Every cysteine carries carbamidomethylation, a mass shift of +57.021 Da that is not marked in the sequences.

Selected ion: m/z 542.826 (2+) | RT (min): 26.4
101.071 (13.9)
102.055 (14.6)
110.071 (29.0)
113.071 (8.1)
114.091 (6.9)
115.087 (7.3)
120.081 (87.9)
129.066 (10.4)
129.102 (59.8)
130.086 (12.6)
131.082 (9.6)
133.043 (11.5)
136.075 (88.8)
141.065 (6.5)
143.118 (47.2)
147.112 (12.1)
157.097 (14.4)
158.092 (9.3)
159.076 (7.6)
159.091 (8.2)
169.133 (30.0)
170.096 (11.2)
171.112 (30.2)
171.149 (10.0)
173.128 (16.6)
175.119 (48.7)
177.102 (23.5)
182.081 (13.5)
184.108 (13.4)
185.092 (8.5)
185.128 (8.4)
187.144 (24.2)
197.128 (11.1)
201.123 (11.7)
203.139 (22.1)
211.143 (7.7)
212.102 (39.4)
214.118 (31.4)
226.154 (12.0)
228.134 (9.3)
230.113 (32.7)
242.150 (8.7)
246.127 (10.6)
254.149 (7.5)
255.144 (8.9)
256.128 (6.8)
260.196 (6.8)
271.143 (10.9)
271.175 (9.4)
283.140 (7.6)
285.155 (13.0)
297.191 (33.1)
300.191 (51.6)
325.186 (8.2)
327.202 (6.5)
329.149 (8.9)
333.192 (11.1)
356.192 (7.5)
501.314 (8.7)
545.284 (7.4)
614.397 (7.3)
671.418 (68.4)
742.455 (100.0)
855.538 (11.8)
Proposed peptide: AASLASPAKLR
Conf.: highly likely, 90%
Modifications: none
Elemental formula: C47H85N15O14
Monoisotopic mass: 1083.6400 Da
Backbone bonds with an ion: 4 of 10
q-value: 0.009
Source protein: Regulator of G protein signaling 10 (RGS10, A0A5F5PP32)
Protein positions: 101-111
Precursor neutral mass: 1083.637 Da
Order taken from the database: A1-S3, S6-L10
Labelled peaks:
175.119: y1
671.418: y6
742.455: y7
855.538: y8
230.113: b3
158.092: y1-NH3
271.175: y2-NH3
212.102: b3-H2O
325.186: b4-H2O
115.087: a2
256.128: internal ASP
297.191: internal PAK

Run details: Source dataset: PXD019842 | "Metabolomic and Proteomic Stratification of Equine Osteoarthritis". Material from Equus caballus was analysed. Sample conditions: material: synovial fluid; extract: ProteoMiner depleted. Enzyme used for proteolysis: trypsin. The instrument in this experiment was Q Exactive.